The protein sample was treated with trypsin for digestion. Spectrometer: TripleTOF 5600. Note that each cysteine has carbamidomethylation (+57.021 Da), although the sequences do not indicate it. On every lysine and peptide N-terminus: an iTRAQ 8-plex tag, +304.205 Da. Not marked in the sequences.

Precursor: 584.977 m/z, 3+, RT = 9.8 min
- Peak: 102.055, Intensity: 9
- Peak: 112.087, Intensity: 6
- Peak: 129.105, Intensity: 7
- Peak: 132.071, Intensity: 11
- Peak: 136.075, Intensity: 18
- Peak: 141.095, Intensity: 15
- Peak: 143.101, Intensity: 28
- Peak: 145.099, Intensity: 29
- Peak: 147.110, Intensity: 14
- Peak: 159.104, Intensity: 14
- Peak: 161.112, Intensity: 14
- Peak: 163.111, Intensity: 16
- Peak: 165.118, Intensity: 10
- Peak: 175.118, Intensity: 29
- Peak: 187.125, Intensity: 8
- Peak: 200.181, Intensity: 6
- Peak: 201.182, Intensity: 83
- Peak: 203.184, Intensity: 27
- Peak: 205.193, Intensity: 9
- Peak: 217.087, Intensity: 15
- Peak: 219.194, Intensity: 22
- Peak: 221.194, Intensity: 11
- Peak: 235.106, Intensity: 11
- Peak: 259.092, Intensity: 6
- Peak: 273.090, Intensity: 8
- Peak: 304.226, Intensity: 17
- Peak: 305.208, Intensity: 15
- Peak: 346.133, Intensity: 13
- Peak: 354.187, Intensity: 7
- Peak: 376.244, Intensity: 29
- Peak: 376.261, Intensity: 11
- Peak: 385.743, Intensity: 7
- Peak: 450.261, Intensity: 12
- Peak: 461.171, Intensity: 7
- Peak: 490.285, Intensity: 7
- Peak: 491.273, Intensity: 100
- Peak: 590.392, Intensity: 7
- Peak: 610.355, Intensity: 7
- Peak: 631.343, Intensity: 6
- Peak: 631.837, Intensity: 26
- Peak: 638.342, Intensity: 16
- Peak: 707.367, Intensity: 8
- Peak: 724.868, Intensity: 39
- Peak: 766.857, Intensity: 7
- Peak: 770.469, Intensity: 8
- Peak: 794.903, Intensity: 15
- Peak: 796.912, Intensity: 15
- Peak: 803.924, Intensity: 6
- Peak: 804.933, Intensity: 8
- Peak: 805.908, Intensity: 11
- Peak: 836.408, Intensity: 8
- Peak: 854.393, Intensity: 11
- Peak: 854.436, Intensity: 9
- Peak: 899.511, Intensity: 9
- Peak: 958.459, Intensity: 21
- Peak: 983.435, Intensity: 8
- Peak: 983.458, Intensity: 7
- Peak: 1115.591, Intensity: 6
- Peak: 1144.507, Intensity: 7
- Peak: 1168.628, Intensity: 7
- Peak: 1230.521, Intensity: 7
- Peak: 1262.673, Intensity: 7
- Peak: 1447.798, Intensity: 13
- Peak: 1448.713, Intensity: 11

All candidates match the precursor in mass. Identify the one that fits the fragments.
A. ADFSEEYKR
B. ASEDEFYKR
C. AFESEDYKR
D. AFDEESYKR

ADFSEEYKR, candidate A.

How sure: 0.99
Ions assigned:
y1: 175.118
y3: 770.469
y3^2+: 385.743
y4: 899.511
y4^2+: 450.261
y6: 1115.591
y7: 1262.673
y7^2+: 631.837
b1: 376.244
b2: 491.273
b3: 638.342
b5: 854.436
b6: 983.458
y2-17: 590.392
b4-18: 707.367
b5-18: 836.408
a3: 610.355
imm. E: 102.055
imm. R-17: 112.087
imm. Y: 136.075
intact tag: 305.208